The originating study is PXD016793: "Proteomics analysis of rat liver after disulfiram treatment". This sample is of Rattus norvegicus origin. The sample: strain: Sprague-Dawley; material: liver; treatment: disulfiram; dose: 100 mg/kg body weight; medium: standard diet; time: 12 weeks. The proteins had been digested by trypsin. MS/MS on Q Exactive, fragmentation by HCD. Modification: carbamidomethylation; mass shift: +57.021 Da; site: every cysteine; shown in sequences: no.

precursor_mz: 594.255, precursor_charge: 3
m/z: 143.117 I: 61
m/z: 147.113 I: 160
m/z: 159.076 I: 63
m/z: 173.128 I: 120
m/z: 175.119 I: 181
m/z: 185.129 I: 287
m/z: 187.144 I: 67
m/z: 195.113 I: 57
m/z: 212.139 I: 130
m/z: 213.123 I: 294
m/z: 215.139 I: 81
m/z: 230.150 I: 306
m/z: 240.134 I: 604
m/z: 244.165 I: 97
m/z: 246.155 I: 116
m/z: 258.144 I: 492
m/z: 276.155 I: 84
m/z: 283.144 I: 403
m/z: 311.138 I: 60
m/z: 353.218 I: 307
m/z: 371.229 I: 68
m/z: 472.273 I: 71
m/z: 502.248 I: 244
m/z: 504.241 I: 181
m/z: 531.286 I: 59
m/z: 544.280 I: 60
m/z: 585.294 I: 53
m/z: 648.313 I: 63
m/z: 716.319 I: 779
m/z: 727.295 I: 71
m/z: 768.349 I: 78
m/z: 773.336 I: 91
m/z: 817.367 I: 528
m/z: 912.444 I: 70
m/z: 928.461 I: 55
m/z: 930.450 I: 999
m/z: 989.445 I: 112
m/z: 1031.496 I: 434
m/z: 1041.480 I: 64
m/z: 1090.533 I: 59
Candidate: YFQEACDVHEPEEK
Confidence: strong
PTMs: only the fixed ones; Molecular formula: C77H109N19O28S; Cleavages seen: 5 of 13; Neutral mass: 1779.743 Da; Residues whose order the peaks leave open: Y1-F2, Q3-V8, H9-E10, P11-E12
Peak identities:
* 147.113 = y1
* 276.155 = y2
* 502.248 = y4
* 768.349 = y6
* 311.138 = b2
* 258.144 = y2-H2O
* 727.295 = y12-NH3^2
* 283.144 = a2